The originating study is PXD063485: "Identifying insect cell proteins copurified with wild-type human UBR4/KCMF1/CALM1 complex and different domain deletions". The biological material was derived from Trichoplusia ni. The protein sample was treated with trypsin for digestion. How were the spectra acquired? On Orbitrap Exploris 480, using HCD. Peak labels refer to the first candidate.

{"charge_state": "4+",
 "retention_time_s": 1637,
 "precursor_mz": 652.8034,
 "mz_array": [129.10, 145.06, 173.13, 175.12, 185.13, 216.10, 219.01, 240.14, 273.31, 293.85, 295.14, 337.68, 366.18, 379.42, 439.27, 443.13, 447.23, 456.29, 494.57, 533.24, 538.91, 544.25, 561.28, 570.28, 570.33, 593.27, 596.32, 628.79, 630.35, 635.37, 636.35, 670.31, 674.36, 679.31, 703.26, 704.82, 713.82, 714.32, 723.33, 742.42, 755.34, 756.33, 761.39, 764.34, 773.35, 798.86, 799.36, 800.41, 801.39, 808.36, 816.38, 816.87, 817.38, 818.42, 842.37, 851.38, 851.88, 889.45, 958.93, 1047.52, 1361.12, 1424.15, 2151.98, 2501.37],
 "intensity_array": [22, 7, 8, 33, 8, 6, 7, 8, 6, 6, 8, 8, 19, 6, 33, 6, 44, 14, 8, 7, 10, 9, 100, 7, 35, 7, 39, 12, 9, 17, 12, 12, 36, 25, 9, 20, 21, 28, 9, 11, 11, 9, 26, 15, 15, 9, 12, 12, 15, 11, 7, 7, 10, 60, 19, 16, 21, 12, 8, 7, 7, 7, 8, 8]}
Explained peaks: 175.12 y1; 447.23 y4; 561.28 y5; 674.36 y6; 337.68 y6^2; 761.39 y7; 818.42 y8; 889.45 y9; 816.38 b7; 593.27 b10^2; 628.79 b11^2; 679.31 b12^2; 773.35 b14^2; 816.87 b15^2; 544.25 y5-NH3; 800.41 y8-H2O; 801.39 y8-NH3; 240.14 b2-NH3; 799.36 b7-NH3; 670.31 b12-H2O^2; 713.82 b13-H2O^2; 764.34 b14-H2O^2; 851.38 b16-H2O^2; 958.93 b19-H2O^2; 145.06 internal GS; 216.10 internal NT; 714.32 b13-H2O^2+i; 817.38 b15^2+i; 851.88 b16-H2O^2+i
Sequence: KQDDDITMHTATSTSSAGSLNGNTR [99%]
Modified residues: none | Chemical formula: C102H170N34O44S | Calculated monoisotopic mass: 2607.1831 Da | Share of listed intensity explained: 58% | Bonds covered: 13 of 24 | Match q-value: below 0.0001 | Protein's organism: Trichoplusia ni